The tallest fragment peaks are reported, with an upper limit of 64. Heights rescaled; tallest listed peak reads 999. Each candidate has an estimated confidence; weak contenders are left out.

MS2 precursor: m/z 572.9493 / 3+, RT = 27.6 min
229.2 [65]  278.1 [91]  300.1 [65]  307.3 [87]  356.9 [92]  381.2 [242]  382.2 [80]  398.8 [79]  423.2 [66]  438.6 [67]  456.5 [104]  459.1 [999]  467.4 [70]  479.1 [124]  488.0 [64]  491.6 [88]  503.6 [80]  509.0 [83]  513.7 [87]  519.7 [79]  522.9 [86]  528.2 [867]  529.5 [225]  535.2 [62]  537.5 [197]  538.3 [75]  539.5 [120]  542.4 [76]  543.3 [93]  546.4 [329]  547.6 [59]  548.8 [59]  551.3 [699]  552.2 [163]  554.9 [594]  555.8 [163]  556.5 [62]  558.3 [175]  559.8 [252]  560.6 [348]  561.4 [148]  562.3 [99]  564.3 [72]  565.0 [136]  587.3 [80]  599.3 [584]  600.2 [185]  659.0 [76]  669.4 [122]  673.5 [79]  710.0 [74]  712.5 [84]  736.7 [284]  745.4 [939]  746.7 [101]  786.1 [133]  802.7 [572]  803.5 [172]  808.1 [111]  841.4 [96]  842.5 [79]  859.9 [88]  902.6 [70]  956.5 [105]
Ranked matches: {"IDAKNGLENYAFSM[+15.9949]K": "confident"}
Calculated mass: 1715.8189 Da; Precursor error: +4.2 ppm; Matched intensity: 35%; Cleavages seen: 8 of 14; Stretches of unproven order: A3-N5, G6-L7, N9-A11, S13-M14
Matched peaks: 381.2 y3+ +SM[+15.9949]K, 528.2 y4+ +F, 503.6 y8++, 745.4 y13++, 802.7 y14++ +D, 229.2 b2+ +ID, 542.4 b5+ +AKN, 356.9 b7++ +GL, 841.4 b8+ +E, 786.1 b14++, 559.8 y9++ or b10++, 599.3 y5+ or b6+, 712.5 b7+ or b13++, 382.2 y3+ isotope

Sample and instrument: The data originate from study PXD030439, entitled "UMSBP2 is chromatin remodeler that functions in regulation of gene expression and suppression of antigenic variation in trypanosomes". Biological source: Trypanosoma brucei. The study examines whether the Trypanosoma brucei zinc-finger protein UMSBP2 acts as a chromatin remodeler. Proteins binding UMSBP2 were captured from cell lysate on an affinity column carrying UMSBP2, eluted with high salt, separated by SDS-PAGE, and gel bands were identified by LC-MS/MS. Conditions of this sample: material: cell lysate; treatment: affinity pull-down with TbUMSBP2 bait; extract: high-salt eluate, SDS-PAGE gel band, tryptic digest. The digest was prepared with trypsin. Instrument: LTQ Orbitrap, CID. Fragment masses are of low resolution, good to about 0.5 m/z.